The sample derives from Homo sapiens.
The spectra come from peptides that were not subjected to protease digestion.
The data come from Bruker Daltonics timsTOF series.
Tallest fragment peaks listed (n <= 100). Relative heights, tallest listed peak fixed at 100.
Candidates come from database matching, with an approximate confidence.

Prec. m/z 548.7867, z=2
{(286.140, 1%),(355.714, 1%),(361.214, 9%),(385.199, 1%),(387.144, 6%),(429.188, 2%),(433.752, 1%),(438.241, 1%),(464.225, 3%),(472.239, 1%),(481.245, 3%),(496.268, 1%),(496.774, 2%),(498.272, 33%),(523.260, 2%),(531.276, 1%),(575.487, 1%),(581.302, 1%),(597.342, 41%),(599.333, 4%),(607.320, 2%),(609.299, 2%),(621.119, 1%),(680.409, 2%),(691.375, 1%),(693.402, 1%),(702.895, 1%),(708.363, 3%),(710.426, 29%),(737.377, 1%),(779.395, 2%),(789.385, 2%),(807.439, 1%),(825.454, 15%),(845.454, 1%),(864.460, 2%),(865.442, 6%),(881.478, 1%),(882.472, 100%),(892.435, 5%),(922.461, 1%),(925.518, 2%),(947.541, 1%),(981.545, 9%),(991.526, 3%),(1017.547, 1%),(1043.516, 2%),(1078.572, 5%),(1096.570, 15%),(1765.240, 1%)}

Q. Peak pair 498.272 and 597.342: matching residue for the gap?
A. The residue mass of valine (V) is 99.068, which matches the gap of 99.070.

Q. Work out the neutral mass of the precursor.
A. 1095.559 Da, calculated as (m/z − 1.00728) × 2.

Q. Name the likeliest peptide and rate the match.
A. DVGDIVHSVR - confident

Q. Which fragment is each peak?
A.
| m/z | ion |
|---|---|
| 361.214 | y3 |
| 498.272 | y4 |
| 597.342 | y5 |
| 710.426 | y6 |
| 355.714 | y6^2 |
| 825.454 | y7 |
| 882.472 | y8 |
| 981.545 | y9 |
| 387.144 | b4 |
| 922.461 | b9 |
| 481.245 | y4-17 |
| 693.402 | y6-17 |
| 807.439 | y7-18 |
| 864.460 | y8-18 |
| 865.442 | y8-17 |
| 581.302 | b6-18 |
| 1096.570 | parent |
| 286.140 | internal GDI |
| 385.199 | internal VGDI |

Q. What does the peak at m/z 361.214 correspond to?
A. The ion observed at m/z 361.214 is y3. It represents the last 3 residues (SVR), charge 1+.

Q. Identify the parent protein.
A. Lysine-specific demethylase 3A (KDM3A, Q9Y4C1), residues 733 to 742.

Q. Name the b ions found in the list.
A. b4 and b9.

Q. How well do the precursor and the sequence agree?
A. -7.7 ppm, based on a calculated m/z of 548.7909.